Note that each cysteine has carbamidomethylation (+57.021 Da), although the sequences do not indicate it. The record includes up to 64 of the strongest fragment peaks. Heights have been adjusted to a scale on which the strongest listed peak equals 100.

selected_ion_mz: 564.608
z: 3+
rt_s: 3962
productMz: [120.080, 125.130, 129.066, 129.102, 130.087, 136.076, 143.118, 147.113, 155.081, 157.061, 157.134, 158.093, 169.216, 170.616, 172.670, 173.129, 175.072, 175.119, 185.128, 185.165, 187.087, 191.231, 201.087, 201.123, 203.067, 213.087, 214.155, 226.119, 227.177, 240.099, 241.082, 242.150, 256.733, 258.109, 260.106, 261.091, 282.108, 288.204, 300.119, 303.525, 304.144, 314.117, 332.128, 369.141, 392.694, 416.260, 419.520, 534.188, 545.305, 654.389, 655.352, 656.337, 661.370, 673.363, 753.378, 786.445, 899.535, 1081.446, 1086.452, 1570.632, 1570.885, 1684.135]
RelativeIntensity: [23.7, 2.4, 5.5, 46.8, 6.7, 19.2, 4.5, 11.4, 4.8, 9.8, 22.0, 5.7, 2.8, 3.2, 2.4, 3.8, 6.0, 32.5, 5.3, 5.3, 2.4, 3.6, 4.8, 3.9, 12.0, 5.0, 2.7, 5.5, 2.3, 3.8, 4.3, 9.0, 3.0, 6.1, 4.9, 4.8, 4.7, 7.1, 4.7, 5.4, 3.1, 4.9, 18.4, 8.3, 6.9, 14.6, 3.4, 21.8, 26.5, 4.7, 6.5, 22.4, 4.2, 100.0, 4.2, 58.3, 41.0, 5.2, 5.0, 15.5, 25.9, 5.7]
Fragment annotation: 158.093 y1-NH3; 175.072 a2; 175.119 y1; 201.087 internal EA; 203.067 b2; 214.155 internal QL-CO; 227.177 internal LL; 240.099 internal QE-H2O; 242.150 internal QL; 258.109 internal QE; 260.106 internal MQ; 261.091 internal ME; 288.204 y2; 314.117 internal MEA-H2O; 332.128 internal MEA; 416.260 y3; 534.188 b5; 545.305 y4; 655.352 y5-H2O; 656.337 y5-NH3; 673.363 y5; 786.445 y6; 899.535 y7
Top hit: SDMEAMQLLQEQLR
Confidence: very strong, 99%
Chemical formula: C69H118N20O25S2
Monoisotopic mass: 1690.8018 Da
Matched intensity: 57%
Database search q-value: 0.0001
Protein: Eukaryotic translation initiation factor 3 subunit G (A0A5K4F5N0)
Taxon: Schistosoma mansoni
Neutral mass: 1690.802 Da
Stretches of unproven order: S1-D2, M3-A5, M6-Q7

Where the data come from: Organism: Schistosoma mansoni. Sample details: material: esophageal fragment; time: adult, 45 days after mouse infection. Digestion of the proteins employed trypsin.